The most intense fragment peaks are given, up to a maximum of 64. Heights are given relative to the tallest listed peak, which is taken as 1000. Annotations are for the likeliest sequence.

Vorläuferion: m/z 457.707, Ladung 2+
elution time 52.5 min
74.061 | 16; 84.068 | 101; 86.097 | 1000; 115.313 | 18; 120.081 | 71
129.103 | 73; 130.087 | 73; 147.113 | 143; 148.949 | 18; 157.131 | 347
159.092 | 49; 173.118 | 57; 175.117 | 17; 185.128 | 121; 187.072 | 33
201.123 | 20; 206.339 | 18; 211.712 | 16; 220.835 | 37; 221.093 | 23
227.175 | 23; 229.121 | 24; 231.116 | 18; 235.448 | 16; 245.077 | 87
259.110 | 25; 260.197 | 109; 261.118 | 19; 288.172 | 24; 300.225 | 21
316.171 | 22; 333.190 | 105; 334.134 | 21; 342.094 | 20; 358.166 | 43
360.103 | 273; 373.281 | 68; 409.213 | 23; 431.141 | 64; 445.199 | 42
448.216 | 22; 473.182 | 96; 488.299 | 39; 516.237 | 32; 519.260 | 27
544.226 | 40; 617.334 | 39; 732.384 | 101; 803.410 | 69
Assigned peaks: 147.113 = y1; 333.190 = y2; 448.216 = y3; 519.260 = y4; 129.103 = y1-H2O; 130.087 = y1-NH3; 316.171 = y2-NH3; 221.093 = a2; 74.061 = imm T; 120.081 = imm F; 159.092 = imm W
Match: M[+15.9949]TFADWK (fairly confident, 90%)
Modified residues: oxidation on M1
Monoisotopic mass: 913.4004 Da
Backbone bonds with an ion: 4 of 6
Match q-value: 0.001
Protein match: Oligoendopeptidase F, putative (SPD_1571, A0A0H2ZPT7)
Protein positions: 295-301
Organism: Streptococcus pneumoniae
Precursor neutral mass: 913.399 Da
Stretches of unproven order: M1-F3

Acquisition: Species listed for the study: Streptococcus pneumoniae TIGR4 and Streptococcus pneumoniae D39. Sample conditions: strain: D39; genotype: wild type; material: cell lysate; extract: size-exclusion fractions 4-5, >10 kDa, SDS-PAGE band. Digestion: trypsin. Recorded on Q Exactive HF.